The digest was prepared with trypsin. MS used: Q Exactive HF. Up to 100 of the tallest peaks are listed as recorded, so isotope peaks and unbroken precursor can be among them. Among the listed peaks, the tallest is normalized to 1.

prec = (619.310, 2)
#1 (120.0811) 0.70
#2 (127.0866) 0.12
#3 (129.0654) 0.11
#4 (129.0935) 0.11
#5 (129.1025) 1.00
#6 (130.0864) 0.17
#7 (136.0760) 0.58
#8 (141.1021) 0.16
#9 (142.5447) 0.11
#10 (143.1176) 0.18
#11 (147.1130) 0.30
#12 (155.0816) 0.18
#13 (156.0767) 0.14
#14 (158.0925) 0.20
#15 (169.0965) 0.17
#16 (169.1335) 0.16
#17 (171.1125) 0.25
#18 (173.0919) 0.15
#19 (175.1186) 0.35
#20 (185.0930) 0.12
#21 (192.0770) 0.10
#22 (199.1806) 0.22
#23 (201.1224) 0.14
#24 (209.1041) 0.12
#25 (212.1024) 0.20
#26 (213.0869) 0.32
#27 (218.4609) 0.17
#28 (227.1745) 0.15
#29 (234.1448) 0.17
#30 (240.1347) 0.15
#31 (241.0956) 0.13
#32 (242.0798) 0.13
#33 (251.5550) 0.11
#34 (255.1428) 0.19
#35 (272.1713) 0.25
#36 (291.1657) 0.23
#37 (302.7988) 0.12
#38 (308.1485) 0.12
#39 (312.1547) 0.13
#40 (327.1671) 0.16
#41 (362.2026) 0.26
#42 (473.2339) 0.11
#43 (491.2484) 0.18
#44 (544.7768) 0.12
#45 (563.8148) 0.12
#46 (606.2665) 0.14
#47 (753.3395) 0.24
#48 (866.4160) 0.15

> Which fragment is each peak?
147.1130 is y1, 234.1448 is y2, 291.1657 is y3, 362.2026 is y4, 491.2484 is y5, 606.2665 is y6, 753.3395 is y7, 866.4160 is y8, 171.1125 is b2, 129.1025 is y1-H2O, 130.0864 is y1-NH3, 473.2339 is y5-H2O, 143.1176 is a2, 120.0811 is imm F

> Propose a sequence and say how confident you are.
IGNSLFDEAGSK
Match confidence: 0.90
Alternative assignments: none found

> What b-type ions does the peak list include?
b2.

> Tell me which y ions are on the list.
y1, y2, y3, y4, y5, y6, y7 and y8.

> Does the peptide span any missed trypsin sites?
None.